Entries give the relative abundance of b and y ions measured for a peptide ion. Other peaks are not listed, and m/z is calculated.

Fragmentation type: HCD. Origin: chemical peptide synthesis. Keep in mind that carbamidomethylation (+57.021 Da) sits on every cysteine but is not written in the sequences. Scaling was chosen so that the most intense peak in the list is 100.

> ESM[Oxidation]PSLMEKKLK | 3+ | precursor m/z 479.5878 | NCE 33
147.113 16 (y_1)
217.082 2 (b_2)
258.697 2 (y_4^2)
260.197 10 (y_2)
364.117 2 (b_3)
388.292 9 (y_3)
388.739 5 (y_6^2)
445.281 8 (y_7^2)
488.797 17 (y_8^2)
516.387 9 (y_4)
537.323 100 (y_9^2)
610.841 5 (y_10^2)
645.429 11 (y_5)
654.357 1 (y_11^2)
776.470 13 (y_6)
889.554 10 (y_7)
976.586 13 (y_8)
1073.639 3 (y_9)

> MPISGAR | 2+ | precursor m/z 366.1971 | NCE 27
175.119 9 (y_1)
229.101 6 (b_2)
300.677 90 (y_6^2)
303.178 8 (y_3)
342.185 14 (b_3)
390.210 91 (y_4)
503.294 65 (y_5)
600.346 100 (y_6)

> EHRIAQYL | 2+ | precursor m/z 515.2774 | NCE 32
132.102 27 (y_1)
267.109 9 (b_2)
268.651 1 (b_4^2)
295.165 51 (y_2)
304.169 7 (b_5^2)
368.198 54 (b_6^2)
423.210 13 (b_3)
449.730 13 (b_7^2)
450.756 6 (y_7^2)
536.294 7 (b_4)
607.345 31 (y_5)
735.390 100 (b_6)
763.446 21 (y_6)
898.453 19 (b_7)
900.505 2 (y_7)

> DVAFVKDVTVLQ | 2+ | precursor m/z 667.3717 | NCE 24
147.076 48 (y_1)
215.103 26 (b_2)
260.160 57 (y_2)
286.140 20 (b_3)
359.229 5 (y_3)
433.208 15 (b_4)
460.277 4 (y_4)
488.261 11 (b_9^2)
532.277 15 (b_5)
537.795 28 (b_10^2)
594.337 24 (b_11^2)
660.372 3 (b_6)
775.398 3 (b_7)
802.467 6 (y_7)
874.467 14 (b_8)
901.535 8 (y_8)
975.515 34 (b_9)
1048.604 6 (y_9)
1074.583 100 (b_10)
1119.641 6 (y_10)
1187.667 36 (b_11)

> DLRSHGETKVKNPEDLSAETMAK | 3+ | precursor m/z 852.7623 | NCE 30
147.113 32 (y_1)
218.150 30 (y_2)
349.190 14 (y_3)
385.219 8 (b_3)
398.191 5 (b_7^2)
450.238 19 (y_4)
512.762 49 (b_9^2)
562.296 62 (b_10^2)
579.281 8 (y_5)
596.282 16 (y_11^2)
609.310 11 (b_5)
626.344 62 (b_11^2)
650.318 11 (y_6)
666.332 14 (b_6)
683.365 65 (b_12^2)
717.351 16 (y_13^2)
737.350 22 (y_7)
795.374 22 (b_7)
796.413 19 (b_14^2)
850.434 19 (y_8)
853.926 30 (b_15^2)
881.456 5 (y_16^2)
896.422 8 (b_8)
910.469 14 (b_16^2)
965.461 14 (y_9)
989.503 5 (b_18^2)
1024.517 27 (b_9)
1054.024 19 (b_19^2)
1094.503 11 (y_10)
1104.548 16 (b_20^2)
1123.585 22 (b_10)
1170.068 5 (b_21^2)
1191.556 100 (y_11)
1205.587 11 (b_22^2)
1251.680 8 (b_11)
1305.599 24 (y_12)
1365.723 5 (b_12)

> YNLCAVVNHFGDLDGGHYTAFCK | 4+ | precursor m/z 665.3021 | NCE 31
147.113 14 (y_1)
278.114 100 (b_2)
307.143 28 (y_2)
391.198 27 (b_3)
454.212 13 (y_3)
463.713 13 (y_7^2)
492.224 3 (y_8^2)
520.735 32 (y_9^2)
525.249 10 (y_4)
551.228 2 (b_4)
575.588 6 (y_15^3)
578.248 5 (y_10^2)
613.602 8 (y_16^3)
622.265 1 (b_5)
626.297 21 (y_5)
634.790 10 (y_11^2)
646.625 9 (y_17^3)
679.648 12 (y_18^3)
692.304 4 (y_12^2)
703.327 23 (y_19^3)
720.814 13 (y_13^2)
756.670 26 (y_20^3)
789.360 23 (y_6)
794.348 26 (y_14^2)
832.379 2 (y_22^3)
862.878 14 (y_15^2)
919.899 15 (y_16^2)
926.419 4 (y_7)
969.434 17 (y_17^2)
983.440 3 (y_8)
1018.968 9 (y_18^2)
1040.462 8 (y_9)
1054.486 14 (y_19^2)
1134.502 7 (y_20^2)
1155.489 5 (y_10)
1268.573 2 (y_11)
1440.621 5 (y_13)
1587.690 3 (y_14)

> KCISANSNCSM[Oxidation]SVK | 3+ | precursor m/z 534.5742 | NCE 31
147.113 64 (y_1)
246.181 15 (y_2)
289.133 10 (b_2)
333.213 39 (y_3)
337.668 4 (b_6^2)
364.159 25 (y_6^2)
381.184 12 (b_7^2)
402.217 35 (b_3)
421.181 15 (y_7^2)
438.206 12 (b_8^2)
480.249 31 (y_4)
489.249 26 (b_4)
518.221 5 (b_9^2)
560.286 81 (b_5)
567.281 92 (y_5)
657.295 32 (y_12^2)
674.329 49 (b_6)
727.311 100 (y_6)
728.305 32 (b_13^2)
761.361 24 (b_7)
841.354 43 (y_7)
875.404 14 (b_8)
928.386 17 (y_8)

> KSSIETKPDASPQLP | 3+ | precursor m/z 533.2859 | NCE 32
116.071 100 (y_1)
216.134 3 (b_2)
229.155 14 (y_2)
357.213 2 (y_3)
416.250 5 (b_4)
476.759 3 (y_9^2)
527.282 2 (y_10^2)
529.280 2 (b_10^2)
545.293 5 (b_5)
572.796 20 (b_11^2)
621.322 8 (b_12^2)
646.341 4 (b_6)
685.352 34 (b_13^2)
741.894 6 (b_14^2)
774.436 3 (b_7)
824.415 6 (y_8)
1144.584 4 (b_11)

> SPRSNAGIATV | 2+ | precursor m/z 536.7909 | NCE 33
118.086 11 (y_1)
219.134 65 (y_2)
290.171 6 (y_3)
335.667 11 (b_7^2)
341.193 3 (b_3)
392.209 12 (b_8^2)
427.728 5 (b_9^2)
428.225 2 (b_4)
478.251 8 (b_10^2)
542.268 6 (b_5)
613.305 8 (b_6)
670.327 97 (b_7)
783.411 100 (b_8)
854.448 92 (b_9)
955.496 8 (b_10)

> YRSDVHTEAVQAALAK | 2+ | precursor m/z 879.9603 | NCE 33
147.113 16 (y_1)
218.150 26 (y_2)
320.172 4 (b_2)
331.234 19 (y_3)
402.271 15 (y_4)
407.204 2 (b_3)
473.308 12 (y_5)
494.728 11 (b_8^2)
522.231 26 (b_4)
530.246 49 (b_9^2)
579.781 26 (b_10^2)
601.367 10 (y_6)
621.299 10 (b_5)
643.810 67 (b_11^2)
679.328 100 (b_12^2)
700.435 3 (y_7)
714.847 95 (b_13^2)
758.358 11 (b_6)
771.389 22 (b_14^2)
806.908 13 (b_15^2)
859.406 4 (b_7)
900.515 3 (y_9)
988.448 11 (b_8)
1001.563 4 (y_10)
1059.485 7 (b_9)
1138.621 3 (y_11)
1158.554 16 (b_10)
1237.690 5 (y_12)
1286.612 10 (b_11)
1357.650 6 (b_12)
1428.687 11 (b_13)
1541.771 8 (b_14)
1612.808 3 (b_15)